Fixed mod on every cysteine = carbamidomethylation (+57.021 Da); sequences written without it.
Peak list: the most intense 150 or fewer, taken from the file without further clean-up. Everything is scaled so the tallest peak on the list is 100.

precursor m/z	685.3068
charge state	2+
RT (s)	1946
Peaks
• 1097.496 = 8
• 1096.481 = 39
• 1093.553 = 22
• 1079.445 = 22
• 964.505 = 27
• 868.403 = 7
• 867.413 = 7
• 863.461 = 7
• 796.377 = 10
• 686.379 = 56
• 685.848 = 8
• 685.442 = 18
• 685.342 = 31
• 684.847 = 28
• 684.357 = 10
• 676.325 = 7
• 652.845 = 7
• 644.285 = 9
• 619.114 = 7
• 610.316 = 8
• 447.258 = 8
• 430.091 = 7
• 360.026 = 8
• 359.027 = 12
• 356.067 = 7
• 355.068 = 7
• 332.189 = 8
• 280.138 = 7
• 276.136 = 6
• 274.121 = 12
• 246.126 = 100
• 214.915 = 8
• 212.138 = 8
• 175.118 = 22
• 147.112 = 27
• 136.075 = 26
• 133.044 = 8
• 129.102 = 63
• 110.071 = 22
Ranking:
#1 CINDAADYSNVK (very strong, 99%)
Precursor mass error: +0.8 ppm; Matched intensity: 47%; Backbone bonds with an ion: 6 of 11; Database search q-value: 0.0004; From protein: Uncharacterized protein (A0A7M6UNA1); Residues: 443-454; Organism: Nasonia vitripennis; Residues whose order the peaks leave open: C1-I2, N3-D4, A6-D7, S9-V11
Explained peaks: {"129.102": "y(1)-H2O", "133.044": "a(1)", "136.075": "Y immonium", "147.112": "y(1)", "246.126": "a(2)", "274.121": "b(2)", "447.258": "y(4)", "610.316": "y(5)", "796.377": "y(7)", "867.413": "y(8)", "1079.445": "y(10)-NH3", "1096.481": "y(10)"}
Apparently also in the isolation window: M(+15.99)KETAEAFLGQK, 2+, precursor 684.84. Ions: b(2) 276.136, y(3) 332.189, y(8) 863.461, y(9) 964.505, y(10) 1093.553

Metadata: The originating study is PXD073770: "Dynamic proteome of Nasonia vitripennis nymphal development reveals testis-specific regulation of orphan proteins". Material from Nasonia vitripennis was analysed. Proteins were subjected to digestion with trypsin. MS/MS acquired on Q Exactive HF.